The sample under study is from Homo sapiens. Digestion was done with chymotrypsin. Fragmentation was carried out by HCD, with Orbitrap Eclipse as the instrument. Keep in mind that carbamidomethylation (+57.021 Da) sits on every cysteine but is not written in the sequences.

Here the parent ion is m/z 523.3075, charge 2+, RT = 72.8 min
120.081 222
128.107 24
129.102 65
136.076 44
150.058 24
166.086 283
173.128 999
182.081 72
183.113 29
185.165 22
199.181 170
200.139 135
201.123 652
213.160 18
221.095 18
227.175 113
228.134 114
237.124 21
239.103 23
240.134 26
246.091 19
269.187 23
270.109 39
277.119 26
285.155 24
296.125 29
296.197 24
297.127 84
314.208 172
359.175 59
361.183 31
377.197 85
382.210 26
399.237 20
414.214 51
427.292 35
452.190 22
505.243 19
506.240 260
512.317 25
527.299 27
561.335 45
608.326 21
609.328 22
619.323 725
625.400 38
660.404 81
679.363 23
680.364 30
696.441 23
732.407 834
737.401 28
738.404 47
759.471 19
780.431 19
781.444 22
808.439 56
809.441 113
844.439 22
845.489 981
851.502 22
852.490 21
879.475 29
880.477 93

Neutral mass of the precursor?
Applying (m/z − 1.00728) × 2 yields 1044.600 Da.

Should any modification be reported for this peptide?
Modifications to report: none.

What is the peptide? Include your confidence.
1. TVILIERAM (confidence 99%)

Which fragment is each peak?
mz,ion
150.058,y1
173.128,a2
183.113,b2-H2O
185.165,int(VI-CO)
199.181,int(IL-CO)
201.123,b2
213.160,int(VI)
221.095,y2
227.175,int(IL)
296.197,b3-H2O
314.208,b3
377.197,y3
399.237,int(IER)
427.292,b4
506.240,y4
512.317,int(LIER)
619.323,y5
732.407,y6
845.489,y7

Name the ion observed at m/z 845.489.
At m/z 845.489 the ion is y7, which denotes the last 7 residues (ILIERAM), charge 1+.

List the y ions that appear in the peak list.
y1, y2, y3, y4, y5, y6 and y7.

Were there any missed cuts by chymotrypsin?
1 altogether: after L4.

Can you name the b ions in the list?
b2, b3 and b4.